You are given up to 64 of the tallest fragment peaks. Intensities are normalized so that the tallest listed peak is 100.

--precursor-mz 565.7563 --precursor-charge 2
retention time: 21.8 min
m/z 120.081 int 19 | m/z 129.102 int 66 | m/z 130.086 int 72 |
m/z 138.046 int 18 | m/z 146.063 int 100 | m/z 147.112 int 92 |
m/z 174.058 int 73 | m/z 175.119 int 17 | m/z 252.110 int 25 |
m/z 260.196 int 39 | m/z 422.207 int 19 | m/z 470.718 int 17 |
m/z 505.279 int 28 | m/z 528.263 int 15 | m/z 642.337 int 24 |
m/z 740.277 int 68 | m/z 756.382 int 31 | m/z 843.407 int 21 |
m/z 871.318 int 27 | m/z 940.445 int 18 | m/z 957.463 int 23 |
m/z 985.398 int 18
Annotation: [(129.102, "y1-H2O"), (130.086, "y1-NH3"), (146.063, "a1"), (147.112, "y1"), (174.058, "b1"), (252.110, "int NH"), (260.196, "y2"), (422.207, "y7++"), (470.718, "y8-NH3++"), (505.279, "y4"), (642.337, "y5"), (740.277, "b6"), (756.382, "y6"), (843.407, "y7"), (871.318, "b7"), (957.463, "y8")]
Peptide candidates: {"[Acetyl]-MNSNHNMLK": "99%"}
Modified residues: acetylation on the N-terminus; Monoisotopic mass: 1129.5008 Da; Mass error: -2.5 ppm; Explained intensity: 87%; Bonds covered: 8 of 8; Residues whose order the peaks leave open: none

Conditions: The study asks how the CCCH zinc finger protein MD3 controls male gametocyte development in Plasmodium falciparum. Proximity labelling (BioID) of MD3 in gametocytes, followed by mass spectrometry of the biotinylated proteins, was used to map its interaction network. Conditions of this sample: organism: Plasmodium falciparum. The enzyme used for digestion was trypsin. Ions fragmented via HCD.